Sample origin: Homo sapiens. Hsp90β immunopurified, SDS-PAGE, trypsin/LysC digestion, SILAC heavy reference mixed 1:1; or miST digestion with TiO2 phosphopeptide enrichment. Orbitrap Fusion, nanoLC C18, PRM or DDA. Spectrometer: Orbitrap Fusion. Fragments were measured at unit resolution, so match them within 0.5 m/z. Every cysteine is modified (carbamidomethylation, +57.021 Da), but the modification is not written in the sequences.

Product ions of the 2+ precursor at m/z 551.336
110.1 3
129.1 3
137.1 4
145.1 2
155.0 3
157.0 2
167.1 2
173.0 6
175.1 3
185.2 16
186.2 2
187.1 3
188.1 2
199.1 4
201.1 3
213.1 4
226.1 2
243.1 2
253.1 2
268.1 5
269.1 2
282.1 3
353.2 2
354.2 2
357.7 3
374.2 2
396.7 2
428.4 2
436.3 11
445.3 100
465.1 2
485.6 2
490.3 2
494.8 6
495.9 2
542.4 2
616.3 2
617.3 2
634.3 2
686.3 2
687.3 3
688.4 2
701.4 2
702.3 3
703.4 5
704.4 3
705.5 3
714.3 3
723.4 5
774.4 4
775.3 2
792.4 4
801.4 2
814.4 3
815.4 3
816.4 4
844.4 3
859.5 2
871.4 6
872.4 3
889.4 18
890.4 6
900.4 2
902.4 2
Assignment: LVPSASVR[Label:13C(6)15N(4)]PR[Label:13C(6)15N(4)], confident
PTMs: a heavy SILAC label on R8 and a heavy SILAC label on R10
Backbone bonds with an ion: 3 of 9
From protein: Alanine--tRNA ligase, mitochondrial (AARS2, Q5JTZ9)
Fragment assignments: 185.2 [a_2 or y_1]; 213.1 [b_2]; 436.3 [y_8-H2O++]; 445.3 [y_8++]; 494.8 [y_9++]; 616.3 [y_5-H2O]; 687.3 [y_6-H2O]; 705.5 [y_6]; 774.4 [y_7-H2O]; 775.3 [y_7-H2O M+1]; 871.4 [y_8-H2O]; 889.4 [y_8]; 890.4 [y_8 M+1]